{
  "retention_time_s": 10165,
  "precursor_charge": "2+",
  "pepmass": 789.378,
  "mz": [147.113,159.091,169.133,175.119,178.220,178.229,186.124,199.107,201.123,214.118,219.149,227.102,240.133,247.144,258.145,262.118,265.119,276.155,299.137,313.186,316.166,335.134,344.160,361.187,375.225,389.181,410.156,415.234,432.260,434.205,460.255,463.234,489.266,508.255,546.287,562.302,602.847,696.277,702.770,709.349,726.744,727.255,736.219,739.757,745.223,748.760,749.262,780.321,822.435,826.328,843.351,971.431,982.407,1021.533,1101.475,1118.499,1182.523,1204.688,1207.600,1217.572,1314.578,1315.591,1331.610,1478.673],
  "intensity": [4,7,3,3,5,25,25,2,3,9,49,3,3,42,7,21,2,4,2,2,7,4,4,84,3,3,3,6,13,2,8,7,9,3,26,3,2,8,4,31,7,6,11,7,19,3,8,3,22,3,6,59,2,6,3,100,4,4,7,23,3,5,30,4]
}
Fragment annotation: 1118.499 y9 | 361.187 b3 | 971.431 y8 | 219.149 a2 | 247.144 b2 | 709.349 y6 | 1331.610 y11 | 546.287 y5 | 186.124 int(NV-CO) | 1217.572 y10 | 822.435 y7 | 262.118 int(FN) | 432.260 a4 | 489.266 y4 | 214.118 int(NV) | 460.255 b4 | 258.145 y2-H2O | 344.160 b3-NH3 | 276.155 y2 | 147.113 y1 | 335.134 int(YGN) | 1478.673 y12 | 375.225 y3 | 410.156 int(FC[Methylthio]L) | 508.255 int(FNVF) | 1314.578 y11-NH3 | 1101.475 y9-NH3 | 434.205 int(YGNV)
Top candidate: VFNVFC[Methylthio]LYGNVEK
Confidence: 0.99
PTMs: methylthio (MMTS) blocking on C6
Share of listed intensity explained: 75%
Cleavages seen: 12 of 12
Organism: Mus musculus
Precursor neutral mass: 1576.741 Da

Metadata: Sample organism: Mus musculus. The sample: strain: TSGFP trophoblast stem cell line; material: trophoblast stem cells; genotype: Tbl1x-3xFlag overexpression; treatment: PD0325901; dose: 3 µM; extract: anti-FLAG co-immunoprecipitation of nuclear extract, on-bead digest; method: Orbitrap Fusion Lumos. For digestion, trypsin was used. The method of fragmentation was HCD.